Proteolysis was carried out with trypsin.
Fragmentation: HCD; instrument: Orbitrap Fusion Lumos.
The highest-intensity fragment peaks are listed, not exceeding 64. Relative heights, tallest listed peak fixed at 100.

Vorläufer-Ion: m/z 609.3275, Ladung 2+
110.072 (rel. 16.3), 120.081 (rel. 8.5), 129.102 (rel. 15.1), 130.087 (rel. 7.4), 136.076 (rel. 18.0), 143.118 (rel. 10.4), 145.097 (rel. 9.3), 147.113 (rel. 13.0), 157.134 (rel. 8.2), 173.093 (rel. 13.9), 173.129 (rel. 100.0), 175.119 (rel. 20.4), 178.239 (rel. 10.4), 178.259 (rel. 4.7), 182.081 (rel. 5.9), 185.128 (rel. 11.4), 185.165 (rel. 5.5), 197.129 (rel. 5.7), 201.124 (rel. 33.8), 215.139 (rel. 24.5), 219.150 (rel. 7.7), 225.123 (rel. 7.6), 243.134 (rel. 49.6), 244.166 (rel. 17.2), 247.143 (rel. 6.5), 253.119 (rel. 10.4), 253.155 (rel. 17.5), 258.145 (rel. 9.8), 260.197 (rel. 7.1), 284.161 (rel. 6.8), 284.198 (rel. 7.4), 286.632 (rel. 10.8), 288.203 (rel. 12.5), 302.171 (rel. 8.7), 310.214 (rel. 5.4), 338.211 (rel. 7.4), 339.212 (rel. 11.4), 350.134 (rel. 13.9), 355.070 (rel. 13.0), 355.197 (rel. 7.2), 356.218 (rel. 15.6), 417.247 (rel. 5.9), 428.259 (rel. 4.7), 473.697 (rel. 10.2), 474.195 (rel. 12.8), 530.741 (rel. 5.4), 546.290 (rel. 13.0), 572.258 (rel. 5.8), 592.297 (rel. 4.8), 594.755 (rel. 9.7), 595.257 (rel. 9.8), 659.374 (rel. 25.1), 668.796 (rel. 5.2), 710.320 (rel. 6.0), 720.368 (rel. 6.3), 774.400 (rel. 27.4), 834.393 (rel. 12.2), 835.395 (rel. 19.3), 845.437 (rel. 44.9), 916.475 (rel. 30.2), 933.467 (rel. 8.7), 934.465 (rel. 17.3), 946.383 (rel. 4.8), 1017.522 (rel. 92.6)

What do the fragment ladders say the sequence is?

Precursor m/z = 609.3275, charge = 2+, neutral mass = 1216.640 Da.

y series, C-terminal residue first, counted from water plus a proton (19.018):
y1 175.119: +156.101 = R
y2 288.203: +113.084 = L/I
y3 417.247: +129.044 = E
y4 546.290: +129.043 = E
y5 659.374: +113.084 = L/I
y6 774.400: +115.026 = D
y7 845.437: +71.037 = A
y8 916.475: +71.038 = A
y9 1017.522: +101.047 = T
The whole peptide (MH+) lies 200.13 above the last y ion, matching a gap consistent with L/I + S, or T + V

b ions read from the N-terminal end; the starting point is a proton (1.007):
b2 201.124: +200.117 = a gap consistent with L/I + S, or T + V
b3 302.171: +101.047 = T

From these steps alone: <200.117>TAADLEELR. Leu and Ile weigh the same, so both are written L.

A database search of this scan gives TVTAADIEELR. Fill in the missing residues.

Gap 200.117 -> TV (200.116)
Whole peptide: calculated 1216.630 Da, measured 1216.640.

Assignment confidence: 90%
Fragment matches: 145.097 is internal TA-CO | 173.093 is internal TA | 173.129 is a2 | 175.119 is y1 | 201.124 is b2 | 215.139 is internal IE-CO | 225.123 is internal IE-H2O | 243.134 is internal IE | 284.161 is b3-H2O | 288.203 is y2 | 302.171 is b3 | 355.197 is b4-H2O | 417.247 is y3 | 546.290 is y4 | 659.374 is y5 | 774.400 is y6 | 845.437 is y7 | 916.475 is y8 | 1017.522 is y9